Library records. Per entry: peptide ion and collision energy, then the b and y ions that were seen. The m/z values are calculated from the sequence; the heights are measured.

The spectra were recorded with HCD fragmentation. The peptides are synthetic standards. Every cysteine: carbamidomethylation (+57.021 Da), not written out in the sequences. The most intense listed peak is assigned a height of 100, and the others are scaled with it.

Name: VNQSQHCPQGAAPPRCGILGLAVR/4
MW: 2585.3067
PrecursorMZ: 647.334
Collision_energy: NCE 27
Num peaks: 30
175.12 6 y1
214.12 24 b2
314.71 4 y6^2+
342.18 10 b3
345.22 4 y3
436.92 8 y12^3+
476.21 6 b8^2+
515.33 6 y5
540.24 4 b9^2+
568.75 8 b10^2+
578.33 20 y17^3+
604.27 6 b11^2+
606.36 4 y11^2+
628.41 4 y6
631.67 8 y18^3+
654.88 69 y12^2+
677.36 14 y19^3+
690.40 39 y13^2+
710.34 4 b20^3+
725.92 16 y14^2+
748.04 2 b21^3+
749.05 59 y21^3+
754.43 100 y15^2+
791.74 39 y22^3+
818.46 6 y16^2+
829.75 31 y23^3+
854.36 6 b7
866.99 35 y17^2+
947.00 10 y18^2+
1015.53 2 y19^2+

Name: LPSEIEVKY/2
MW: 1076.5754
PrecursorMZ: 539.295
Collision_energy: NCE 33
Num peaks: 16
182.08 18 y1
211.14 14 b2
298.18 2 b3
310.18 31 y2
409.24 14 y3
427.22 18 b4
482.75 100 y8^2+
538.29 9 y4
540.30 4 b5
651.37 13 y5
669.35 12 b6
768.41 7 b7
780.41 11 y6
867.45 46 y7
896.51 1 b8
964.50 31 y8

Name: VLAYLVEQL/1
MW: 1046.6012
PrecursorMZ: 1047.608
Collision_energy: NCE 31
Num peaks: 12
132.10 2 y1
213.16 38 b2
260.16 17 y2
284.20 65 b3
389.20 6 y3
447.26 100 b4
488.27 4 y4
560.34 62 b5
601.36 2 y5
659.41 15 b6
788.46 6 b7
916.51 2 b8

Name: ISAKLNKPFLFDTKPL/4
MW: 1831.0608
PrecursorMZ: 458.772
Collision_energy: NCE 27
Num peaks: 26
132.10 1 y1
201.12 6 b2
229.15 54 y2
287.17 3 y5^2+
357.25 4 y3
360.70 4 y6^2+
400.26 6 b4
458.30 11 y4
500.30 5 b9^2+
520.98 10 y13^3+
539.30 4 y9^2+
544.66 10 y14^3+
556.84 2 b10^2+
567.66 7 b15^3+
573.32 18 y5
573.67 100 y15^3+
603.35 1 y10^2+
627.38 1 b6
660.37 3 y11^2+
716.91 7 y12^2+
720.39 11 y6
780.96 2 y13^2+
833.48 2 y7
999.60 3 b9
1077.60 2 y9
1205.69 1 y10

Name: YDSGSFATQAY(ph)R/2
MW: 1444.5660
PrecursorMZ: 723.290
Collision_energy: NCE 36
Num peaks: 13
175.12 38 y1
279.10 57 b2
366.13 4 b3
418.15 15 y2
489.19 37 y3
617.24 10 y4
718.29 95 y5
789.33 100 y6
936.40 56 y7
1023.43 31 y8
1080.45 24 y9
1167.48 40 y10
1282.51 13 y11

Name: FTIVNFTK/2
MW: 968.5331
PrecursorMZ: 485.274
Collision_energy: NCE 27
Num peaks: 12
147.11 3 y1
248.16 6 y2
249.12 34 b2
361.22 4 y6^2+
362.21 2 b3
395.23 7 y3
411.74 2 y7^2+
509.27 21 y4
575.32 3 b5
608.34 53 y5
721.42 100 y6
822.47 39 y7

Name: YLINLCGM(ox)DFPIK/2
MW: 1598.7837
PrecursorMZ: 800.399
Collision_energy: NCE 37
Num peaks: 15
147.11 24 y1
260.20 11 y2
277.15 100 b2
357.25 89 y3
390.24 6 b3
492.22 3 y8^2+
504.32 53 y4
617.37 4 b5
619.34 9 y5
766.38 3 y6
823.40 17 y7
983.43 21 y8
1096.52 9 y9
1210.56 9 y10
1323.64 3 y11

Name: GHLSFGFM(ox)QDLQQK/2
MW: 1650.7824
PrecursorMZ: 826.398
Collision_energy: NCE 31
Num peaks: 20
147.11 9 y1
195.09 100 b2
275.17 6 y2
308.17 51 b3
395.20 15 b4
403.23 4 y3
516.31 13 y4
542.27 4 b5
631.34 6 y5
746.36 7 b7
759.40 5 y6
797.89 4 y13^2+
893.40 4 b8
906.43 6 y7
1053.50 4 y8
1110.52 14 y9
1257.59 11 y10
1344.63 17 y11
1377.63 4 b12
1457.71 11 y12

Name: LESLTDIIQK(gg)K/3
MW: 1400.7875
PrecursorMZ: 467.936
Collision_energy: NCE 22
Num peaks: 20
147.11 7 y1
243.13 54 b2
259.16 8 y3^2+
315.70 25 y4^2+
330.17 8 b3
372.24 11 y5^2+
389.25 20 y2
429.76 5 y6^2+
443.25 18 b4
480.28 22 y7^2+
517.31 82 y3
536.82 8 y8^2+
580.34 100 y9^2+
630.39 63 y4
644.86 32 y10^2+
659.32 51 b6
743.48 11 y5
772.41 46 b7
858.50 10 y6
959.55 13 y7

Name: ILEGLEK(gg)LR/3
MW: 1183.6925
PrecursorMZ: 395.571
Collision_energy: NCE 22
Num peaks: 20
175.12 17 y1
227.18 44 b2
265.67 7 y3^2+
288.20 32 y2
330.20 10 y4^2+
356.22 7 b3
386.74 12 y5^2+
413.24 14 b4
415.25 25 y6^2+
449.26 1 b7^2+
479.77 65 y7^2+
526.32 8 b5
530.34 49 y3
536.31 100 y8^2+
655.37 3 b6
659.38 44 y4
772.47 7 y5
829.49 35 y6
897.50 1 b7
958.53 3 y7